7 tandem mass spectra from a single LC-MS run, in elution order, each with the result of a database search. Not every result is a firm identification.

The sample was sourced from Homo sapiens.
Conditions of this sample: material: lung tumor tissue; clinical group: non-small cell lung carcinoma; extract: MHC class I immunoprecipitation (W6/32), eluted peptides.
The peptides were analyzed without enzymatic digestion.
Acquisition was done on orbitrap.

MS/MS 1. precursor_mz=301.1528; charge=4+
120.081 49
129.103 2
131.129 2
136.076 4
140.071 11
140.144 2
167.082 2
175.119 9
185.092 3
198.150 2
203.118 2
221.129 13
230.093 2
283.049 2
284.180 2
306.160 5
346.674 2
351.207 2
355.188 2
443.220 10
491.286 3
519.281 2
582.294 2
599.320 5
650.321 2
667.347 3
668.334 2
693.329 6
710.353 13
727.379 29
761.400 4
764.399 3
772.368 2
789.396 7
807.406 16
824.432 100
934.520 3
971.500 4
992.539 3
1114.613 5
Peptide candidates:
* ETFPQRHMR [99%]
Annotation:
immonium F	120.081
y1	175.119
y2	306.160
y3	443.220
int(PQRH)	519.281
y4-NH3	582.294
y4	599.320
int(PQRHM)	650.321
y5-NH3	710.353
y5	727.379
y6-NH3	807.406
y6	824.432
y7	971.500

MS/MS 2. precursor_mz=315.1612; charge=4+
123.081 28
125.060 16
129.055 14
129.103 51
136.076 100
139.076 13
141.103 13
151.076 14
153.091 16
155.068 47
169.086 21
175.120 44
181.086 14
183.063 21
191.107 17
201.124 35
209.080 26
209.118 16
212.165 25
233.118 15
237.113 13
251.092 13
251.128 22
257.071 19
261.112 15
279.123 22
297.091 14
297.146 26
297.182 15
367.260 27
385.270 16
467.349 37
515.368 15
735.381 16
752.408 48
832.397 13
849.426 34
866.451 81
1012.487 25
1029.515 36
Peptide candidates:
* DIYNHRFHR [99%]
Annotation:
immonium Y	136.076
y1	175.120
a2	201.124
y5-NH3	735.381
y5	752.408
y6-NH3	849.426
y6	866.451
y7-NH3	1012.487
y7	1029.515

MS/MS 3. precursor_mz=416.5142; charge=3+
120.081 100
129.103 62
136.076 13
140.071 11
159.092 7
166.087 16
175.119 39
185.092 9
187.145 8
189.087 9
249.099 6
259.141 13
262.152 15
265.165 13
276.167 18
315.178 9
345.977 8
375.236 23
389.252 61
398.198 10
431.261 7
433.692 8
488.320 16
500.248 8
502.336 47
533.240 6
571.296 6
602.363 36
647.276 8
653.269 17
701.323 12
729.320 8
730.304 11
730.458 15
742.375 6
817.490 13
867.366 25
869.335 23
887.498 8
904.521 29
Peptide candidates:
* SEHDDERVNF [60%]
Annotation:
immonium F	120.081
y1	166.087
a2	189.087
b7	869.335

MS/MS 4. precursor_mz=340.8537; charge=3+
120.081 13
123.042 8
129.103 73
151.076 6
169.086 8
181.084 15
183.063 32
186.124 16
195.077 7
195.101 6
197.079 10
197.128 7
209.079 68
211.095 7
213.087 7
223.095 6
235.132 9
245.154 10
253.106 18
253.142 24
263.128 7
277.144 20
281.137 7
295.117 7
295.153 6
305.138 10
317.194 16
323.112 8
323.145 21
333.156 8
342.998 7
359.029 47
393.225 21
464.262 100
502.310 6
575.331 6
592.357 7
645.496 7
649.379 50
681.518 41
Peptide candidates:
* EELGKAARF [99%]
Annotation:
immonium F	120.081
y3	393.225
y4	464.262
y5-NH3	575.331
y5	592.357
y6	649.379

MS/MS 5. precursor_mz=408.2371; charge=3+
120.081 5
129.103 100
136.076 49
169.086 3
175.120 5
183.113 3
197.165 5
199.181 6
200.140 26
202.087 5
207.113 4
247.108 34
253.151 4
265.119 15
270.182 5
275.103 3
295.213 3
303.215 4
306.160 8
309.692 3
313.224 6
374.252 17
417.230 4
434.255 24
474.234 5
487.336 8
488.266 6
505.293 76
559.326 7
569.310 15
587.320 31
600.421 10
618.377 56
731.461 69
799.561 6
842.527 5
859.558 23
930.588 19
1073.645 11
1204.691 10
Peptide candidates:
* EYAKLLAKRM [99%]
Annotation:
immonium Y	136.076
int(AK)	200.140
y4^2	253.151
a2	265.119
b2-H2O	275.103
y2	306.160
y5^2	309.692
int(AKL)	313.224
y3-NH3	417.230
y3	434.255
b4-H2O	474.234
y4-NH3	488.266
y4	505.293
b5-H2O	587.320
y5	618.377
y6	731.461
y7-NH3	842.527
y7	859.558
y8	930.588
b9	1073.645

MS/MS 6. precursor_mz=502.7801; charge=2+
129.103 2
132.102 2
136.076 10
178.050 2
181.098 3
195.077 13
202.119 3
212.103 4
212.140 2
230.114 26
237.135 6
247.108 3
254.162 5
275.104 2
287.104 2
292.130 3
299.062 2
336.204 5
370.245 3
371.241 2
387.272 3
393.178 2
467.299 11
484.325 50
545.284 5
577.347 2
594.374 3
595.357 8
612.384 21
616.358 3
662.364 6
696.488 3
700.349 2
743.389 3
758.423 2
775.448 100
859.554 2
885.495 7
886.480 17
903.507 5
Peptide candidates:
* TQYQPRVL [99%]
Annotation:
y1	132.102
immonium Y	136.076
a2	202.119
b2-H2O	212.103
b2	230.114
int(PR)	254.162
int(QY)	292.130
y3-NH3	370.245
y3	387.272
b3	393.178
y4-NH3	467.299
y4	484.325
int(YQPR)	545.284
y5-NH3	595.357
y5	612.384
y6-NH3	758.423
y6	775.448
y7-NH3	886.480
y7	903.507

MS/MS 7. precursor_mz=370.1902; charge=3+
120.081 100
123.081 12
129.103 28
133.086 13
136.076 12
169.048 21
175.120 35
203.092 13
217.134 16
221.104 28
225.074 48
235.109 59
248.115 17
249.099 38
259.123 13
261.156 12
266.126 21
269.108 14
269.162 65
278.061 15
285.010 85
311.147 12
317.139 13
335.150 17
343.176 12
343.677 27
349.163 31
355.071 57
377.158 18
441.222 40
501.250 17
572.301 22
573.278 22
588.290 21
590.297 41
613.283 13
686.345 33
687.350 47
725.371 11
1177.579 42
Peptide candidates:
* TQHQLTMHI [90%]
Annotation:
b4^2	248.115
y2	269.162
b3-H2O	349.163
y4	501.250
b5-H2O	590.297
y6-NH3	725.371